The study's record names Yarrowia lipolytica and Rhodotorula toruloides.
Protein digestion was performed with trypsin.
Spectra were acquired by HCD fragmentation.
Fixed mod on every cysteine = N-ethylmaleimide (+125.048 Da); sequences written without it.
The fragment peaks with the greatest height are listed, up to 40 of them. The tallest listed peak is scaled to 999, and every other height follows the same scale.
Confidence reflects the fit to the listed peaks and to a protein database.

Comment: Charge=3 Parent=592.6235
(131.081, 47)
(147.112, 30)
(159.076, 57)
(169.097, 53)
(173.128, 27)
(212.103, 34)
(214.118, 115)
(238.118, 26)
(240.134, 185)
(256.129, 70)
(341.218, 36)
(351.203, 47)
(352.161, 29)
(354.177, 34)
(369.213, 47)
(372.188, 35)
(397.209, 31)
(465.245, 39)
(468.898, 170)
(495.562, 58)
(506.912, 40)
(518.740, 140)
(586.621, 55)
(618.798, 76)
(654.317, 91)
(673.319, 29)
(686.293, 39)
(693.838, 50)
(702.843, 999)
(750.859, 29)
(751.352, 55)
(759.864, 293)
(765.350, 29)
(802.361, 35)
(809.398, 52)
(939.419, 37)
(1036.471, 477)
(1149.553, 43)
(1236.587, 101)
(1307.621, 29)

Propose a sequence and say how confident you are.
GTVNPASLPHEFESYK
Confidence in the match: 0.99

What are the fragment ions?
131.081 a2
147.112 y1
159.076 b2
169.097 internal PA
212.103 internal NP
214.118 internal VN
238.118 internal PAS-H2O
240.134 b3-H2O
256.129 internal PAS
354.177 b4-H2O
369.213 internal PASL
372.188 b4
397.209 y3
506.912 y13 3+
518.740 y8 2+
586.621 parent-H2O 3+
618.798 y10 2+
654.317 y11 2+
673.319 y5
693.838 y12-H2O 2+
702.843 y12 2+
750.859 y13-H2O 2+
751.352 y13-NH3 2+
759.864 y13 2+
802.361 y6
809.398 y14 2+
939.419 y7
1036.471 y8
1149.553 y9
1236.587 y10
1307.621 y11